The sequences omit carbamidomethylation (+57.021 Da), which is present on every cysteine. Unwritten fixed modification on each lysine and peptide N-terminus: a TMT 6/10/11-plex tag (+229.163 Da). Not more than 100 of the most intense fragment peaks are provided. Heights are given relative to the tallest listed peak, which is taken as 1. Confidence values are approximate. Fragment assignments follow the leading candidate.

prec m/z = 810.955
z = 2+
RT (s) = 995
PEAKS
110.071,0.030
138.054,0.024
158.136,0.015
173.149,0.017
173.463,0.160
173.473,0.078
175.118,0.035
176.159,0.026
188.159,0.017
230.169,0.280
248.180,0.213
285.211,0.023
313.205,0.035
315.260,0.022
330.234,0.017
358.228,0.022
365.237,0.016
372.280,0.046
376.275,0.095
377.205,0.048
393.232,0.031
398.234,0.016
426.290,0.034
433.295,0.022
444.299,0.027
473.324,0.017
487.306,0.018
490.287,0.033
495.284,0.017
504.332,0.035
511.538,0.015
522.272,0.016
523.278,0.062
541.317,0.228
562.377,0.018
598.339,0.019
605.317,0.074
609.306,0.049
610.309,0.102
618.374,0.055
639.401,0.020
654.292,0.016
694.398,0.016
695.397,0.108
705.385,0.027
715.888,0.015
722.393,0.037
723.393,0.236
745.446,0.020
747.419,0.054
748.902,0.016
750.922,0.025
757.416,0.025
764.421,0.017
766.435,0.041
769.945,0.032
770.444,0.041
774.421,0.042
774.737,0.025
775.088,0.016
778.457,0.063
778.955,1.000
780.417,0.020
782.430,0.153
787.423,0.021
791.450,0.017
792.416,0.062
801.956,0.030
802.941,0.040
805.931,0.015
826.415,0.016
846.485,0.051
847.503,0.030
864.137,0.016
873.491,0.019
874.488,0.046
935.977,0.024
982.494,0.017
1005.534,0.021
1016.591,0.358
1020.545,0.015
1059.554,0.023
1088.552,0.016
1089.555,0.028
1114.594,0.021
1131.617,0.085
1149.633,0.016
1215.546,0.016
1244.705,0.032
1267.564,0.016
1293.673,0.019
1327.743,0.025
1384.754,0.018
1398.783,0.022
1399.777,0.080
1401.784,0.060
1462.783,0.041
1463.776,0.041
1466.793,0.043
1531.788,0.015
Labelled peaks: precursor-CH4SO++ (778.955); y7+ (1016.591); whole tag (230.169); b3-CH4SO+ (541.317); y1+ (376.275); y8+ (1131.617); b3+ (605.317); y3+ (618.374); y4+ (747.419); y5+ (846.485); b1+ (377.205); b6+ (874.488); y2+ (504.332); b2-CH4SO+ (426.290); b2+ (490.287); y9+ (1244.705); b5-H2O+ (757.416); y8-NH3+ (1114.594); b4-CH4SO+ (598.339); y2-NH3+ (487.306)
Best hit: M[Oxidation]IN[Deamidated]GIVENQK
How sure: 99%
Could also be: none close
Modified residues: oxidation on M1 and deamidation on N3 | Formula: C64[13C]8H123N15[15N]2O22S | Calculated monoisotopic mass: 1619.8958 Da | Matched intensity: 46% | Backbone bonds with an ion: 8 of 9 | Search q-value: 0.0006 | Species: Chaetomium thermophilum | Order taken from the database: G4-I5

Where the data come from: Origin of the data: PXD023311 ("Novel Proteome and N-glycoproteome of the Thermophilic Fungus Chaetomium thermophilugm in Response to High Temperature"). Species of origin: Thermochaetoides thermophila. Recorded for this sample: strain: CGMCC 3.17990; material: mycelium; medium: CCM medium; time: 3 days growth; temperature: 30, 50 and 55 °C mixed in one TMT set; fraction: 12. The digesting enzyme was trypsin. Instrument: Q Exactive Plus, HCD.